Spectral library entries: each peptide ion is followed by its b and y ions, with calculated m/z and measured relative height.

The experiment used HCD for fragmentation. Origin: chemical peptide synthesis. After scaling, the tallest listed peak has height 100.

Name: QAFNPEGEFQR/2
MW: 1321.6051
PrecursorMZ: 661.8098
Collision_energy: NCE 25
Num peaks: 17
175.119 4 y1
200.103 22 b2
303.178 3 y2
347.171 19 b3
431.706 31 y7^2
450.246 8 y3
461.214 14 b4
488.728 9 y8^2
562.262 3 y9^2
579.289 3 y4
636.310 19 y5
687.310 1 b6
765.353 6 y6
862.405 100 y7
976.448 26 y8
1123.517 24 y9
1194.554 3 y10

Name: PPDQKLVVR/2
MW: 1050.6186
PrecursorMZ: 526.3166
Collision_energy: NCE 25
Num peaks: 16
175.119 10 y1
195.113 3 b2
274.187 2 y2
310.140 8 b3
371.750 3 y6^2
373.256 3 y3
429.264 10 y7^2
438.198 1 b4
477.790 100 y8^2
486.340 5 y4
566.293 3 b5
614.435 5 y5
742.493 8 y6
857.520 8 y7
877.514 6 b8
954.573 16 y8

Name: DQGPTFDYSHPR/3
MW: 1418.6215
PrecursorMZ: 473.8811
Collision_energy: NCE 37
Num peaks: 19
175.119 28 y1
205.119 9 y3^2
244.093 42 b2
248.635 5 y4^2
272.172 100 y2
301.114 8 b3
330.167 11 y5^2
387.680 9 y6^2
409.231 33 y3
461.214 21 y7^2
496.263 62 y4
511.738 4 y8^2
560.265 5 y9^2
588.775 1 y10^2
623.262 2 b11^2
659.326 96 y5
774.353 86 y6
921.421 51 y7
1022.469 38 y8